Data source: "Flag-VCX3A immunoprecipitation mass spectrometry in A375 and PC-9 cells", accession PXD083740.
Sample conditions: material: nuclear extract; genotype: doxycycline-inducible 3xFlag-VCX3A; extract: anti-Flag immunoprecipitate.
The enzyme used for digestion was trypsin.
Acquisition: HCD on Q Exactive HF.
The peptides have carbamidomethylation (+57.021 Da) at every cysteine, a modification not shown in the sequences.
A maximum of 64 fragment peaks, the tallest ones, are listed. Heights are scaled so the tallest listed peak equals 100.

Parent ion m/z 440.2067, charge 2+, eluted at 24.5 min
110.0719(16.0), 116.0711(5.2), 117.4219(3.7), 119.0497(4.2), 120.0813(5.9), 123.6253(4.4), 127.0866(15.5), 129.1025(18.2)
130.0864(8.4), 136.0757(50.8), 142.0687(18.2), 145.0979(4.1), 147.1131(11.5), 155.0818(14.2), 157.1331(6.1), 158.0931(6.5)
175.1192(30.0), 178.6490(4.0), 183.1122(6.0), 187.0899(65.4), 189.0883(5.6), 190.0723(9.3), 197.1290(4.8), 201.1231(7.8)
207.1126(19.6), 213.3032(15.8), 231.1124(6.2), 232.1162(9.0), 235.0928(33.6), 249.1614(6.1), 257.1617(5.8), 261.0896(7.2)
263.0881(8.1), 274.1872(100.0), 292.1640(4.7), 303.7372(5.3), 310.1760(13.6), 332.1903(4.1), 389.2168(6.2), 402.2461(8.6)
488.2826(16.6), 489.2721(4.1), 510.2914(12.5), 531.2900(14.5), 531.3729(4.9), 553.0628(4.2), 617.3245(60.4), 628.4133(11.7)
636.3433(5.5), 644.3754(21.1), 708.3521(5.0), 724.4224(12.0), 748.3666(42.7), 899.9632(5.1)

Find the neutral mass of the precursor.
From (m/z − 1.00728) × 2 we get 878.399 Da.

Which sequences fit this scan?
MMEVDVR, near certain, 99%

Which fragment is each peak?
175.1192 y1; 274.1872 y2; 389.2168 y3; 488.2826 y4; 617.3245 y5; 748.3666 y6; 263.0881 b2; 158.0931 y1-NH3; 257.1617 y2-NH3; 235.0928 a2

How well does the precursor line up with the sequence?
Error in ppm: -0.2 (calculated m/z 440.2068).

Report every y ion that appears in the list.
y1, y2, y3, y4, y5 and y6.